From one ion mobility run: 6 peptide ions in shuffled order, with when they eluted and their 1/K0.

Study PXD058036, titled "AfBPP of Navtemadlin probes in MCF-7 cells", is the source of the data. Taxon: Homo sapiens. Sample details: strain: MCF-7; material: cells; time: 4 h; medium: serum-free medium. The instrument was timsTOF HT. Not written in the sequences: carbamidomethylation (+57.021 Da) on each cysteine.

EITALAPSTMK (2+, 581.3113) RT 9.2 min; 1/K0 = 0.890
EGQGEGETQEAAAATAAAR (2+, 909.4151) RT 5.9 min; 1/K0 = 1.075
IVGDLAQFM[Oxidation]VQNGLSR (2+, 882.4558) RT 14.6 min; 1/K0 = 1.074
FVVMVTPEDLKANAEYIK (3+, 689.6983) RT 15.7 min; 1/K0 = 0.942
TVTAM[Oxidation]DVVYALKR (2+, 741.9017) RT 11.6 min; 1/K0 = 1.078
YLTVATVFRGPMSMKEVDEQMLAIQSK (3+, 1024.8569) RT 13.7 min; 1/K0 = 1.050